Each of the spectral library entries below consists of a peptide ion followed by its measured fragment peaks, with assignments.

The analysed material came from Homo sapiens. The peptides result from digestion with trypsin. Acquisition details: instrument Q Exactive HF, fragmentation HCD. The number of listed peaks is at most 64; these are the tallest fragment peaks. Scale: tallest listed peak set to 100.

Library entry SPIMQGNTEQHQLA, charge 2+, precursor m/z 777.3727
120.081 6
129.102 8
136.076 15
157.097 82 a2
183.149 29 internal PI-CO
185.092 92 b2
199.181 7
211.144 19 internal PI
217.137 10 internal IM-CO
239.105 16
245.132 6 internal IM
249.099 8
260.107 9 internal MQ
266.124 26 internal QH
280.165 25 b3-H2O
298.176 100 b3
313.188 10 y3-H2O
353.219 7
379.209 11 internal HQL
394.184 6 internal QHQ
401.222 13 a4
411.206 7 b4-H2O
429.216 33 b4
446.243 12
468.256 39 y4
470.243 7 internal PIMQ
557.276 13 b5
579.292 9 y5-NH3
596.315 10 y5
612.278 7 b11++
620.789 9
667.280 14
676.309 7 b12++
676.811 10 y12-NH3++
684.308 12
713.394 11
725.356 9 y6
736.851 11
737.347 19
795.338 49
898.386 7
906.371 16
908.424 13
923.402 13
926.384 12
940.447 7 y8
943.410 8
979.458 6 y9-H2O
980.448 14 y9-NH3
997.470 42 y9
1019.455 10
1054.434 25
1086.488 7 b10
1091.484 12
1107.516 13 y10-H2O
1108.504 29 y10-NH3
1125.527 10 y10
1126.539 10 y10 13C
1167.518 16
1223.541 6 b11
1239.545 14 y11-NH3
1256.570 43 y11
1369.662 9 y12
1370.662 10 y12 13C
Confidence: 99%